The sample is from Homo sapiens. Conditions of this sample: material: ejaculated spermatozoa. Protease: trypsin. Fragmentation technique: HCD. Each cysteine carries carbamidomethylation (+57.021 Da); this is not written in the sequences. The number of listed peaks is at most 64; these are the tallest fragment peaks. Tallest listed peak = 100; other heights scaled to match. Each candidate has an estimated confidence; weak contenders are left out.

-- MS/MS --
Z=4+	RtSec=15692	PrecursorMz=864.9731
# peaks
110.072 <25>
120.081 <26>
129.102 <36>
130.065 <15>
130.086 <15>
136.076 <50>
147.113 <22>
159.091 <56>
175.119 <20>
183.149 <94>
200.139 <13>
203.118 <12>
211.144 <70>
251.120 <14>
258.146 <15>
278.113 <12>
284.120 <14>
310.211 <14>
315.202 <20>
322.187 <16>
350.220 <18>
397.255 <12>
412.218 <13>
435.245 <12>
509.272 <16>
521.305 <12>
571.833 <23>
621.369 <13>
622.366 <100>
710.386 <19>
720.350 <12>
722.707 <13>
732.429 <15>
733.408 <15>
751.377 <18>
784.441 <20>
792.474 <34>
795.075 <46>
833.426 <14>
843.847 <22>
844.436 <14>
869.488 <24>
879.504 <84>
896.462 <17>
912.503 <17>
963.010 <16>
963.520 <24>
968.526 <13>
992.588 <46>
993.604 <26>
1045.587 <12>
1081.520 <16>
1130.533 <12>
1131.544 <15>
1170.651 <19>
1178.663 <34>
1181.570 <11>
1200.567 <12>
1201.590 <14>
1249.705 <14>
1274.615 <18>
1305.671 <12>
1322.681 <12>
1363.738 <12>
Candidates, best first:
#1 LPPDAKPPVNLLYNPTSIYNAWLSGLPQHIK - 90%
Modified residues: none; Calculated mass: 3455.8605 Da; Backbone bonds with an ion: 11 of 30; Protein's organism: Homo sapiens; Measured neutral mass: 3455.863 Da
Peak assignments:
110.072,Imm-H
129.102,y1-H2O
130.086,y1-NH3
136.076,Imm-Y
147.113,y1
159.091,Imm-W
183.149,a2
200.139,internal AK
211.144,b2
258.146,internal LSG
278.113,internal YN
397.255,y3
412.218,internal PDAK
509.272,internal PPDAK
521.305,internal PPVNL
571.833,b11++
792.474,y7
879.504,y8
963.010,y17++
963.520,y17++ M+1
992.588,y9
1178.663,y10
1249.705,y11
1363.738,y12